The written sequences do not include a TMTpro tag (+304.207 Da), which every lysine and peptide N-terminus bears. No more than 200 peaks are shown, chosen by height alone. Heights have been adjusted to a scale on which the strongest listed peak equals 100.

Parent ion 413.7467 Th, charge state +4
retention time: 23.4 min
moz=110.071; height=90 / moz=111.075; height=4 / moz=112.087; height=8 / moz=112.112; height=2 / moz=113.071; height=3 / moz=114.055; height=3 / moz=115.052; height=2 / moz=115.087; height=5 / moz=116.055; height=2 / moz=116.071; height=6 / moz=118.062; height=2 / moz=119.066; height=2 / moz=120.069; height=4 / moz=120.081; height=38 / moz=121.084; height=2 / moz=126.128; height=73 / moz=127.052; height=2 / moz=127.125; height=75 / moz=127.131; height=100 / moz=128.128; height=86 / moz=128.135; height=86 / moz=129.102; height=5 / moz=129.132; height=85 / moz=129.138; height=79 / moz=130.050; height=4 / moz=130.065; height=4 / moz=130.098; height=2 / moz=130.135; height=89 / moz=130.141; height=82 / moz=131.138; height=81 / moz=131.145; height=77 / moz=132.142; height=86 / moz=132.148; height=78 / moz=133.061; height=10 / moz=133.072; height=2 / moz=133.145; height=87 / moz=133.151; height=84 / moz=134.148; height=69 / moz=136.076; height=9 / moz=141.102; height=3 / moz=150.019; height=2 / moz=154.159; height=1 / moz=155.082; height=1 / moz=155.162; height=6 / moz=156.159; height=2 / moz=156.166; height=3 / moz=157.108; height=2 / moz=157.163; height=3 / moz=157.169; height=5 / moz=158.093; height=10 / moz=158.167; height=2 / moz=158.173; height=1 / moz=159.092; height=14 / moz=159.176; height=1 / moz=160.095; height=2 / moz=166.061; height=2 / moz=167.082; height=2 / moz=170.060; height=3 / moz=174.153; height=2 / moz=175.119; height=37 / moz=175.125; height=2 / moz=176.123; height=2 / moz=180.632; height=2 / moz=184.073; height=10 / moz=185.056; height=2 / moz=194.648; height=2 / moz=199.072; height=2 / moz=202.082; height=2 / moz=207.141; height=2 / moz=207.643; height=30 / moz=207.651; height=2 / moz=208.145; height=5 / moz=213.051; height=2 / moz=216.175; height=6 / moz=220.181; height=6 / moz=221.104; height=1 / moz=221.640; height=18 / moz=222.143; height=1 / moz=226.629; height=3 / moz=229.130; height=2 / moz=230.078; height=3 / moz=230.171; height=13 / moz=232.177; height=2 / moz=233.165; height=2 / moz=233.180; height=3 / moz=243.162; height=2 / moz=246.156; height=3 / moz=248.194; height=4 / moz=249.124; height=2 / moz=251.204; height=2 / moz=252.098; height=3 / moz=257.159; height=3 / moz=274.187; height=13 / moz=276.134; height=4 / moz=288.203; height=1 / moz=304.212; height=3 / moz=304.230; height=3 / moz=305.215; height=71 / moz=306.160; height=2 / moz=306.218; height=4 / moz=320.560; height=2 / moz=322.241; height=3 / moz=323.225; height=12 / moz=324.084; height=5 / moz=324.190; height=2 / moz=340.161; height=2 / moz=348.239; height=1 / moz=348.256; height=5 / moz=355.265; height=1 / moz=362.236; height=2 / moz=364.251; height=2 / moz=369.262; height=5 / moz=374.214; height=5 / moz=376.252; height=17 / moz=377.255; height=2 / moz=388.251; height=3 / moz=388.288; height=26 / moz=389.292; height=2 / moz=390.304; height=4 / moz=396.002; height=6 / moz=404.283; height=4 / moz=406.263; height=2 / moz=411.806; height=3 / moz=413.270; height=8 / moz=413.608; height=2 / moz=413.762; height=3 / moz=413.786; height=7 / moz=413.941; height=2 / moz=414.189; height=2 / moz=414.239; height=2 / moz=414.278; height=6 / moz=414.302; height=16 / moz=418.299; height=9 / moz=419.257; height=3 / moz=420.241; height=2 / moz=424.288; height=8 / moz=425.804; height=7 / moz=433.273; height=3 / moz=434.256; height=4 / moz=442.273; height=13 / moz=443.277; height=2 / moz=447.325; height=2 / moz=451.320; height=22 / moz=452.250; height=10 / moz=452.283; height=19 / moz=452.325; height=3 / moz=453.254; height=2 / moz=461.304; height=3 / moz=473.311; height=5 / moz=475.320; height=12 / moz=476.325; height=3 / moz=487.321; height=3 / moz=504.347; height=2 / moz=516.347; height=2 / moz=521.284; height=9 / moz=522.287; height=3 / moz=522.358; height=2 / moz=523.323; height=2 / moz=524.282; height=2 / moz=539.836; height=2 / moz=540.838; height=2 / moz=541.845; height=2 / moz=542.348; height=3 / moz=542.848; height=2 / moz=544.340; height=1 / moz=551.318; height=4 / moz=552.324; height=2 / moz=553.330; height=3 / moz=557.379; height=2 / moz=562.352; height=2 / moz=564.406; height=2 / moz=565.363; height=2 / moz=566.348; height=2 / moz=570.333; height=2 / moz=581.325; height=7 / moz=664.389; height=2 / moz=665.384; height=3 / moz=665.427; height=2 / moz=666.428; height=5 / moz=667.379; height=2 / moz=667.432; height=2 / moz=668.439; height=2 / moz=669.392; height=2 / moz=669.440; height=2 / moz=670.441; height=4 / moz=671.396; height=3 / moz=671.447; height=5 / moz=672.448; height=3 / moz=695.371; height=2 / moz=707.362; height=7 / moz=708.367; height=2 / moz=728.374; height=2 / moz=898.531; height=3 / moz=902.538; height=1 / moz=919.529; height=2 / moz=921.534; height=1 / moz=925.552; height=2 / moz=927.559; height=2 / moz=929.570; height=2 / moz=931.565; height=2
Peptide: HAKWFQAR, 0.99
Molecular formula: C65[13C]14H120N18[15N]4O16
Calculated mass: 1650.9604 Da
Precursor mass error: -1.6 ppm
Share of listed intensity explained: 73%
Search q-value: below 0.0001
Residues whose order the peaks leave open: none
Peak labels:
imm(H) 110.07
imm(H) iso1 111.08
imm(R-NH3) 112.09
imm(F) 120.08
imm(F) iso1 121.08
tag reporter 126.13
tag reporter 127.13
tag reporter 127.13
tag reporter 128.13
tag reporter 128.14
tag reporter 129.13
tag reporter 129.14
tag reporter 130.14
tag reporter 130.14
tag reporter 131.14
tag reporter 131.15
tag reporter 132.14
tag reporter 132.15
tag reporter 133.15
tag reporter 133.15
tag reporter 134.15
y1-H2O 157.11
y1-NH3 158.09
imm(W) 159.09
imm(W) iso1 160.10
y1 175.12
y1 iso1 176.12
b1++ 221.64
b1++ iso1 222.14
y2-NH3 229.13
y2 246.16
b2++ 257.16
tag ion 305.22
tag ion iso1 306.22
y3 374.21
b1 442.27
b1 iso1 443.28
b3++ 473.31
y4 521.28
y4 iso1 522.29
b4++ 566.35
y6++ 570.33
y5 707.36
y5 iso1 708.37

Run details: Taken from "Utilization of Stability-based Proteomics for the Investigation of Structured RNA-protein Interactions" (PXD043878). Species of origin: Homo sapiens. Digestion protease: trypsin. Instrument used: Orbitrap Exploris 480. Fragmentation used: HCD.